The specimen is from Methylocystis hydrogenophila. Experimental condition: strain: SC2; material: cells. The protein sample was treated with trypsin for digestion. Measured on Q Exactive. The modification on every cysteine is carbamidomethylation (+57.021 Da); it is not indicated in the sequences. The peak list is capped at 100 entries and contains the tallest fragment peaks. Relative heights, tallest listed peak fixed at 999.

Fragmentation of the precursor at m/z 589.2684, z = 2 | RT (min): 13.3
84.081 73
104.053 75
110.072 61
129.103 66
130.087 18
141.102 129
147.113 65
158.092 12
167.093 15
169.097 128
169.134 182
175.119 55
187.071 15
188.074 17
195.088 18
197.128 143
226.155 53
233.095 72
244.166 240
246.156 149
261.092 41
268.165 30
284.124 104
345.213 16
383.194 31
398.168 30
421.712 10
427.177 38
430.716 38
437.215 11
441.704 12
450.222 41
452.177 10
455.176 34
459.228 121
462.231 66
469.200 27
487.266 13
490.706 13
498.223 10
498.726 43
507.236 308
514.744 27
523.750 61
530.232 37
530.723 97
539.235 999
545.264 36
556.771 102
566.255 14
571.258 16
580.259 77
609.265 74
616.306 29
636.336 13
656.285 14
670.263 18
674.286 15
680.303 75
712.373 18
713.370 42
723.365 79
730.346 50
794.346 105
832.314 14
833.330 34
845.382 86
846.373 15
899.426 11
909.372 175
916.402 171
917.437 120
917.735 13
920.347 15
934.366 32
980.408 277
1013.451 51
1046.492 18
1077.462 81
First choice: MEGHSQYTPK
Conf.: 0.99
Formula: C50H76N14O17S | Calculated monoisotopic mass: 1176.5234 Da | Explained intensity: 25%
Marked peaks:
244.166  y2
459.228  y8++
723.365  y6
580.259  p-H2O++
104.053  imm. M
84.081  imm. K-NH3
233.095  a2
129.103  y1-H2O
147.113  y1
110.072  imm. H
523.750  y9++
226.155  y2-H2O
450.222  y8-H2O++
261.092  b2
430.716  y7++
427.177  a4
833.330  b7
455.176  b4
934.366  b8
514.744  y9-H2O++
130.087  y1-NH3
670.263  b6
1046.492  y9
345.213  y3
636.336  y5
421.712  y7-H2O++
Probably mixed in: VPADNAM(+15.99)SEAR/2 at m/z 588.77, with y1 175.119, b2 197.128, y2 246.156, b3 268.165, b4 383.194, y4 462.231, y5 609.265, y6 680.303, y7 794.346, y8 909.372, y9 980.408, y10 1077.462